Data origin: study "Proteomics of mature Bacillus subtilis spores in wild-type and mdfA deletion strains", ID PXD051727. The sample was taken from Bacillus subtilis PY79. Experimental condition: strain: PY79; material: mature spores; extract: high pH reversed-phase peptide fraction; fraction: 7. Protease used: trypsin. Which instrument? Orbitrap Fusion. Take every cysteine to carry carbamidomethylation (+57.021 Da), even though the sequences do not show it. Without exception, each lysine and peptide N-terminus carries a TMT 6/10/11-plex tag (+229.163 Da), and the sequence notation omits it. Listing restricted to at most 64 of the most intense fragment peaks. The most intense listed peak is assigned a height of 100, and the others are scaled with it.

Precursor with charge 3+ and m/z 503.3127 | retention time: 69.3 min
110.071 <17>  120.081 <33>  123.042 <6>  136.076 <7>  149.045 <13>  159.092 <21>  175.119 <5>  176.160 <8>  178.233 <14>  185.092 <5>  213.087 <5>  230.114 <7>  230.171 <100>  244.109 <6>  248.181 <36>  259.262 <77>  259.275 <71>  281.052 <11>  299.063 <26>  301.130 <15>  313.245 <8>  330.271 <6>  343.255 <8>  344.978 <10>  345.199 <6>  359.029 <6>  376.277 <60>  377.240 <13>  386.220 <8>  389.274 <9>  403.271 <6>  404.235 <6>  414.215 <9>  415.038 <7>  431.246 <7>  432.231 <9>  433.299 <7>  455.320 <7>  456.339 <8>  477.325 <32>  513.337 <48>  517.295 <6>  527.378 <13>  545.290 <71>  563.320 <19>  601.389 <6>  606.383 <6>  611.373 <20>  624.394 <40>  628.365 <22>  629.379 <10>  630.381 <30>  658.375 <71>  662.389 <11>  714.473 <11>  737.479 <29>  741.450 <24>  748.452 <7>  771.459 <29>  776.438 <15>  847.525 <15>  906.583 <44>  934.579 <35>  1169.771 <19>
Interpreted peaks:
376.28 y1 +K
477.33 y2 +T
624.39 y3 +F
737.48 y4 +I
431.25 b2 +NS
545.29 b3 +N
658.38 b4 +I
771.46 b5 +I
606.38 y3-H2O
517.30 a3
630.38 a4
120.08 imm. F
230.17 cleaved tag
Shortlist:
  NSNIIIFTK [99%]
Modifications: only the fixed ones
Molecular formula: C64[13C]8H120N14[15N]2O18
Calculated monoisotopic mass: 1506.9176 Da
Precursor error: -0.9 ppm
Matched intensity: 39%
Protein: Uncharacterized protein YyaB (yyaB, P37523)
Residues: 136-144
Species: Bacillus subtilis
Neutral mass: 1506.916 Da
Order taken from the database: N1-S2